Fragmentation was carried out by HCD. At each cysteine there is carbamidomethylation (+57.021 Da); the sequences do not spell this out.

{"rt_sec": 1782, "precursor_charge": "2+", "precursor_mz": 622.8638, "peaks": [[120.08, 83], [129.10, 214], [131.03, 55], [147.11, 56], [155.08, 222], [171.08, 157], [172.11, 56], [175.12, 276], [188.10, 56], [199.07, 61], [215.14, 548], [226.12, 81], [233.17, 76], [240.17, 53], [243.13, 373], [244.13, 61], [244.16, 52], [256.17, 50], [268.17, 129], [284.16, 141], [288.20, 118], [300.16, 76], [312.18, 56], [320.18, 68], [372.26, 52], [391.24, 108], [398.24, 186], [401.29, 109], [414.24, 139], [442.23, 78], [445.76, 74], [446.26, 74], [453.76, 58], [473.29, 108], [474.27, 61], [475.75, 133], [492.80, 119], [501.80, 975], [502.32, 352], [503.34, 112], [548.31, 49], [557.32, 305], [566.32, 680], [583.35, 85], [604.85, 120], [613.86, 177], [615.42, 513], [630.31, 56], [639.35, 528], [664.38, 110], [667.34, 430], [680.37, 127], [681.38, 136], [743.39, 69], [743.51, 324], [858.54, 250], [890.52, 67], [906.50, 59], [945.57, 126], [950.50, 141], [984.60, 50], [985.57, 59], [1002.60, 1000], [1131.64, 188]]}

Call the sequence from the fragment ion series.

Precursor m/z 622.8638, charge 2+, neutral mass 1243.713 Da.

The y ions, taken from the C-terminus, build up from water plus a proton (19.018):
y1 175.12: +156.10 = R
y2 288.20: +113.08 = L/I
y3 401.29: +113.09 = L/I
y5 615.42: +214.13 = a gap (could be L/I + T, in either order)
y6 743.51: +128.09 = K
y7 858.54: +115.03 = D
y8 945.57: +87.03 = S
y9 1002.60: +57.03 = G
y10 1131.64: +129.04 = E
Spacing between the final y ion and MH+: 113.08 = L/I

b ladder from the N-terminus, baseline proton = 1.007:
b2 243.13: +242.12 = a gap (could be E + L/I, or K + N, in either order)
b3 300.16: +57.03 = G
b(n) 630.31: +330.15 = residues not identified by this step
b(n) 743.39: +113.08 = L/I

Across the two ladders, b 743.39 to the complement of y 401.29: 101.05 = T

The match is LEGSDKLTILR (calculated mass 1243.714 Da). The mass differences alone cannot distinguish L from I.

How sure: confident, 99%
Explained peaks:
175.12  y1+
288.20  y2+
401.29  y3+
615.42  y5+
743.51  y6+
372.26  y6++
858.54  y7+
945.57  y8+
473.29  y8++
1002.60  y9+
501.80  y9++
1131.64  y10+
566.32  y10++
243.13  b2+
300.16  b3+
630.31  b6+
743.39  b7+
985.57  y9-NH3+
492.80  y9-H2O++
557.32  y10-H2O++
215.14  a2+
613.86  precursor-H2O++
244.13  int. DK